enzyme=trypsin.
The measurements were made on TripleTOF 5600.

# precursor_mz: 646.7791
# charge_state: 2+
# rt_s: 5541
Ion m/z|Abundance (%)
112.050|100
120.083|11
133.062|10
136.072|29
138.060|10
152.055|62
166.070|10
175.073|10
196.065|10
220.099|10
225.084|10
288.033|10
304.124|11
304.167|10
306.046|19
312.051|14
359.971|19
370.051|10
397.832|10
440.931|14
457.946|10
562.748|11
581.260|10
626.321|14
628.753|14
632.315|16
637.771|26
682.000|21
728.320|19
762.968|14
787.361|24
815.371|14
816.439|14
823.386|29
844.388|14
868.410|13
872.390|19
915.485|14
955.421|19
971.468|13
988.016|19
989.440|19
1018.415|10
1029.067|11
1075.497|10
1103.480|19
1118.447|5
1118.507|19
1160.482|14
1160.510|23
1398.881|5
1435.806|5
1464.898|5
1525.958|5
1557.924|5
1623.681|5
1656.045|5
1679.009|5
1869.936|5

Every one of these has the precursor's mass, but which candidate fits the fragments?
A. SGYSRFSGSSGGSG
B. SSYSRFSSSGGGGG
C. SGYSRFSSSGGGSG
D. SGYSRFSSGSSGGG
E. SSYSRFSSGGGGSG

(B)
b and y ions matched: 0 for A, 10 for B, 1 for C, 4 for D and 5 for E.

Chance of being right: 99%
Peak identities: 133.062 [y2]; 304.124 [y5]; 868.410 [y10]; 955.421 [y11]; 1118.507 [y12]; 175.073 [b2]; 581.260 [b5]; 815.371 [b7]; 989.440 [b9]; 1103.480 [b11]; 1160.510 [b12]; 637.771 [parent-18^2]; 120.083 [F immonium]